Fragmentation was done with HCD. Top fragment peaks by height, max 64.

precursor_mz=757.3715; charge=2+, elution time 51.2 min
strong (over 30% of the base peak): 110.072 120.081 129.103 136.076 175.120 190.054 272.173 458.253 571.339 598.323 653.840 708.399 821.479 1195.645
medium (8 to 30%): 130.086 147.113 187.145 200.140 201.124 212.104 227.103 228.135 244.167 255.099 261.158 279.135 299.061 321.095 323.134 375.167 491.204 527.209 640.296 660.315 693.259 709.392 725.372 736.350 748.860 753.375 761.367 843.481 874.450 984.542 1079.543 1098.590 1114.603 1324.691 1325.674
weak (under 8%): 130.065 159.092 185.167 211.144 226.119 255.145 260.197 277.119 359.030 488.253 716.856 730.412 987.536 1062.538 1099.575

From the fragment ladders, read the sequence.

The neutral mass is 1512.728 Da for the 2+ precursor at m/z 757.3715.

Stepping through the y ions from the C-terminus, beginning from water plus a proton (19.018):
y1 175.120: +156.102 = R
y2 272.173: +97.053 = P
y3 458.253: +186.080 = W
y4 571.339: +113.086 = L/I
y5 708.399: +137.060 = H
y6 821.479: +113.080 = L/I
y7 984.542: +163.063 = Y
y8 1098.590: +114.048 = N
y9 1195.645: +97.055 = P
y10 1324.691: +129.046 = E
How far from the last y ion to MH+? 189.04 = M(+15.99) with the terminal +42.01

b ladder as read from the N-terminus, with a proton (1.007) as the base:
b1 190.054: +189.047 = M(+15.99) with the terminal +42.01
b ion 693.259: +503.205 = a gap that this step does not resolve

For the matched peptide, [Acetyl]-M[Oxidation]EPNYLHIWPR, the calculated mass is 1512.718 Da. Note that the steps do not separate L from I.

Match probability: 99%
Ions assigned:
mz,ion
175.12,y1
272.17,y2
458.25,y3
571.34,y4
708.40,y5
821.48,y6
984.54,y7
1098.59,y8
1195.65,y9
598.32,y9++
1324.69,y10
190.05,b1
693.26,b5
255.15,y2-NH3
653.84,y10-H2O++
255.10,b2-CH4SO
725.37,prec-CH4SO++
748.86,prec-NH3++
212.10,int PN
227.10,int EP
375.17,int PNY
488.25,int PNYL
110.07,imm. H
136.08,imm. Y
159.09,imm. W